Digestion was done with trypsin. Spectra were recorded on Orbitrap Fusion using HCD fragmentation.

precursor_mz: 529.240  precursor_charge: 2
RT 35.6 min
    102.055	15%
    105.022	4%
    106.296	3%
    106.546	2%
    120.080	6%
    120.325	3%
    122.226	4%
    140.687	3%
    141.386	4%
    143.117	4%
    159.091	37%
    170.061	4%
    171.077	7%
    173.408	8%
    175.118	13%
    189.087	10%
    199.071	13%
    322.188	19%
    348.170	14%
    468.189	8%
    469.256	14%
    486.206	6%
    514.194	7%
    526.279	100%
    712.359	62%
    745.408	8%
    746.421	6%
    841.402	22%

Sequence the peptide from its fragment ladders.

The precursor sits at m/z 529.240 with charge 2+, so the neutral mass is 1056.465 Da.

y-ion ladder, read starting at the C-terminus, from H2O plus a proton (19.018):
y1 175.118: +156.100 = R
y2 322.188: +147.070 = F
y3 469.256: +147.068 = F
y4 526.279: +57.023 = G
y5 712.359: +186.080 = W
y6 841.402: +129.043 = E
Remaining mass between the last y ion and MH+: 216.07 = a mass that would fit D + T, or E + S

That gives <gap 216.07>EWGFFR; these steps do not settle the rest.

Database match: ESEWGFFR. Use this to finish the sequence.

216.07: ES, 216.075 by calculation
The whole peptide comes to 1056.466 Da, against 1056.465 measured.

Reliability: 99%
Fragment matches: [(526.28, "y4"), (712.36, "y5"), (159.09, "immonium W"), (841.40, "y6"), (322.19, "y2"), (102.06, "a1"), (348.17, "y5-NH3++"), (469.26, "y3"), (175.12, "y1"), (199.07, "b2-H2O"), (189.09, "a2"), (514.19, "b4-H2O"), (120.08, "immonium F")]